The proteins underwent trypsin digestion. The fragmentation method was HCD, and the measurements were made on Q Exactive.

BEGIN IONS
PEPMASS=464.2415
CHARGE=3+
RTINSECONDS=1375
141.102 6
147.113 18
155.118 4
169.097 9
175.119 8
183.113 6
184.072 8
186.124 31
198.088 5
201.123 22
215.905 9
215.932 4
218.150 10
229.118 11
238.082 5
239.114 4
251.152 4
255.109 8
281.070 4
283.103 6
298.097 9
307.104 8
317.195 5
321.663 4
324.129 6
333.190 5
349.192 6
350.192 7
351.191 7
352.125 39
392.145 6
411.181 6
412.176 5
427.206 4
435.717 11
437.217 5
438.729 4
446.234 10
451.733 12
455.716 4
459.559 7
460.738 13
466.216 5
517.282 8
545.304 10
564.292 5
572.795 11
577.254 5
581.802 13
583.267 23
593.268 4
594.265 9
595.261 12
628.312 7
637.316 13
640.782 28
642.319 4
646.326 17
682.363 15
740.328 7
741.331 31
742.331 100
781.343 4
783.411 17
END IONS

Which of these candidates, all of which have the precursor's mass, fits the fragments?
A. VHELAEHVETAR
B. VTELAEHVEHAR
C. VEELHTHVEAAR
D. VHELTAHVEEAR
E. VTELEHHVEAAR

Answer C: VEELHTHVEAAR. Count of matched b and y ions: 2 for A, 3 for B, 11 for C, 2 for D and 7 for E.

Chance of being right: 99%
Fragment ions: 175.119 y1; 317.195 y3; 446.234 y4; 545.304 y5; 682.363 y6; 783.411 y7; 460.738 y8++; 517.282 y9++; 581.802 y10++; 646.326 y11++; 229.118 b2; 451.733 y8-H2O++; 572.795 y10-H2O++; 637.316 y11-H2O++; 201.123 a2; 437.217 internal-HVEA